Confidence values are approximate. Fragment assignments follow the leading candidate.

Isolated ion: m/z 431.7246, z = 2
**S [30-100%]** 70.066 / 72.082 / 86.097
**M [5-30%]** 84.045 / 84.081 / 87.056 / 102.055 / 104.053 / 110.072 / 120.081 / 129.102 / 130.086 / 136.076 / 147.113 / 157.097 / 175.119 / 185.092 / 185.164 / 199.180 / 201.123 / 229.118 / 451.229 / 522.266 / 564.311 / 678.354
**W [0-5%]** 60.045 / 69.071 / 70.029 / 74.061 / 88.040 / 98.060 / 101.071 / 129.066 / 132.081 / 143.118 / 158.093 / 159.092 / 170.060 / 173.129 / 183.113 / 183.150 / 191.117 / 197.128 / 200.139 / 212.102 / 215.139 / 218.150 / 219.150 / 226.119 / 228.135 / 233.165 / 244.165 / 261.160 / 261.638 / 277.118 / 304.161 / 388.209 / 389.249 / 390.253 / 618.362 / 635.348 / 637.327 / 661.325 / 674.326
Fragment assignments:
* 175.119 = y1 +R
* 304.161 = y2 +E
* 451.229 = y3 +F
* 564.311 = y4 +I
* 678.354 = y5 +N
* 388.209 = y6^2 +P
* 185.092 = b2 +SP
* 158.093 = y1-17
* 661.325 = y5-17
* 60.045 = a1
* 157.097 = a2
* 200.139 = NI-28 internal
* 212.102 = PN internal
* 228.135 = NI internal
* 233.165 = IF-28 internal
* 261.160 = IF internal
* 277.118 = FE internal
* 70.066 = imm(P)
* 84.045 = imm(E-18)
* 86.097 = imm(L/I)
* 87.056 = imm(N)
* 102.055 = imm(E)
* 120.081 = imm(F)
Suggested sequence: SPNIFER (prob. 99%)
PTMs: none; Chemical formula: C38H59N11O12; Mass error: +0.2 ppm; Share of listed intensity explained: 55%; Bond coverage: 6 of 6; Residues the ladder does not order: none

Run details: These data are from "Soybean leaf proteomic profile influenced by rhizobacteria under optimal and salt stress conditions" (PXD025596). The sample is from Glycine max. Recorded for this sample: material: leaf; setting: growth chamber, vermiculite; time: 28 days after planting. enzyme=trypsin. The peptides were measured on Q Exactive HF.